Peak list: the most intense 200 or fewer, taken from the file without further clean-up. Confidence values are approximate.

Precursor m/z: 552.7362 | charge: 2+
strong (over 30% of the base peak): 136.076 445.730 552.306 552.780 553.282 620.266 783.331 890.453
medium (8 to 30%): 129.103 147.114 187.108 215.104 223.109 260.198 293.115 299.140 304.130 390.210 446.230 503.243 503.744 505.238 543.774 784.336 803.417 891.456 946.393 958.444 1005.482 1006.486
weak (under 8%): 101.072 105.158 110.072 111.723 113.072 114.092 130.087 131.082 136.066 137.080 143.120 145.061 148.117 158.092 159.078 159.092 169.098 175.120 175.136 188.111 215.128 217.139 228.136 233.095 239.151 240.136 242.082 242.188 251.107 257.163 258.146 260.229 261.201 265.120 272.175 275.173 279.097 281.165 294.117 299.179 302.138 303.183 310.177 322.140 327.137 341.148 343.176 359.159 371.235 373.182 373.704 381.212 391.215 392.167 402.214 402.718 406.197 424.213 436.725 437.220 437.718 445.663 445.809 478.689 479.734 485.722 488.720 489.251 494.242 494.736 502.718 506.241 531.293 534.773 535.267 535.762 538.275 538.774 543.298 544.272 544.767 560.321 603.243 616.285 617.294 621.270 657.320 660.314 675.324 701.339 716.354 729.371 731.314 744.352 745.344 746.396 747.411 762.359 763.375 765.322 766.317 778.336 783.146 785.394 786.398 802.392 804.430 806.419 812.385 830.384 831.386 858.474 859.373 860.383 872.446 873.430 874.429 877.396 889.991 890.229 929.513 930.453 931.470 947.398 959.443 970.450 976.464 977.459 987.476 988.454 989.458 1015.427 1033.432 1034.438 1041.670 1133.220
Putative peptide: ASYYDDSQR
Assignment confidence: near certain, 99%
Modified residues: none
Calculated mass: 1103.4520 Da
Intensity explained: 26%
Backbone bonds with an ion: 8 of 8
Measured neutral mass: 1103.458 Da
Order not shown by the fragments: none
Explained peaks: 101.072 -> immonium Q | 131.082 -> a2 | 136.076 -> immonium Y | 137.080 -> immonium Y+i | 158.092 -> y1-NH3 | 159.078 -> b2 | 175.120 -> y1 | 303.183 -> y2 | 304.130 -> b3-H2O | 322.140 -> b3 | 373.182 -> y3-NH3 | 390.210 -> y3 | 391.215 -> y3+i | 392.167 -> y6²⁺ | 505.238 -> y4 | 506.241 -> y4+i | 603.243 -> y5-NH3 | 620.266 -> y5 | 621.270 -> y5+i | 765.322 -> y6-H2O | 783.331 -> y6 | 784.336 -> y6+i | 946.393 -> y7 | 947.398 -> y7+i | 1015.427 -> y8-H2O | 1033.432 -> y8 | 1034.438 -> y8+i

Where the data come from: This sample is of Acididesulfobacillus acetoxydans origin. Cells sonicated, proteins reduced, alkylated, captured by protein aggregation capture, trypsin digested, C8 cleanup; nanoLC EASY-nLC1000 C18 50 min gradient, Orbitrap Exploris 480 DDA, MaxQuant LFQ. Experimental condition: strain: DSM 29876; material: cells; medium: anoxic basal medium with glycerol and yeast extract; time: mid-exponential phase; treatment: nitrate as electron acceptor (20 mM nitrate). Proteolytic enzyme: trypsin. Instrument: Orbitrap Exploris 480, HCD.